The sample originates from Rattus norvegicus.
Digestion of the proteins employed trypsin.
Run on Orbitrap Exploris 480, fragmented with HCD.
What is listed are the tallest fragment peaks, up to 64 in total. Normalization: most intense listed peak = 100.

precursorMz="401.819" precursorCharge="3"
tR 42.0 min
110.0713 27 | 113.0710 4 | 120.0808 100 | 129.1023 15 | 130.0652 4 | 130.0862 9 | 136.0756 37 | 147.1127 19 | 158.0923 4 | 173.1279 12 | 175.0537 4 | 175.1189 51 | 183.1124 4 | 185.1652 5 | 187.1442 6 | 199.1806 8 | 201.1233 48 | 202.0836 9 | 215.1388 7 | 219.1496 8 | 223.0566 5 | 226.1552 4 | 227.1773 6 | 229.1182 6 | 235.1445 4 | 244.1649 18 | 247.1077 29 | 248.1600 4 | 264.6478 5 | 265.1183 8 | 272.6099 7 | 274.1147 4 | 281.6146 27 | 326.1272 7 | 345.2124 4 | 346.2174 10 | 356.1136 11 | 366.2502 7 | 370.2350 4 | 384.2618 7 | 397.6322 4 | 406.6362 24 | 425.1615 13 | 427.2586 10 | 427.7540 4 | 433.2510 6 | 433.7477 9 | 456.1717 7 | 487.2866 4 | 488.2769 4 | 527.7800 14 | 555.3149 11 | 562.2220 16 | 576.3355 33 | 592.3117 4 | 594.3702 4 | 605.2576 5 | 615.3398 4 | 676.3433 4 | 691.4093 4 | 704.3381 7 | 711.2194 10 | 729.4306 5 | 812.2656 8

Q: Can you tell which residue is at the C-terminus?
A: R = arginine.

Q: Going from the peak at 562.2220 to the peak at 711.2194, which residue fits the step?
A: A difference of 148.9974 is observed; it matches cysteine (C) with methylthio (MMTS) blocking, residue mass 148.9969.

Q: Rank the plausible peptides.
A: EYVTC[Methylthio]HTC[Methylthio]R
Match confidence: confident

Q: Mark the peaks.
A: {"imm. H": 110.07, "imm. Y": 136.08, "y(1)-NH3": 158.09, "y(1)": 175.12, "a(2)": 265.12, "y(4)-H2O++": 272.61, "y(4)++": 281.61, "y(5)++": 356.11, "y(6)-H2O++": 397.63, "y(6)++": 406.64, "y(3)": 425.16, "y(7)++": 456.17, "y(4)": 562.22, "y(5)": 711.22, "y(6)": 812.27}

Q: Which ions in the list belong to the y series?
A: y1, y3, y4, y5, y6 and y7.

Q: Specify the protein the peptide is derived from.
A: Eukaryotic translation initiation factor 2 subunit 2 (Eif2s2, A6KI11), residues 277 to 285.

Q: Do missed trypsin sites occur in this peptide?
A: No, none.

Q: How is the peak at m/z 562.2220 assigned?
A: Identity of m/z 562.2220: y(4) - the last 4 residues (HTCR), charge 1+.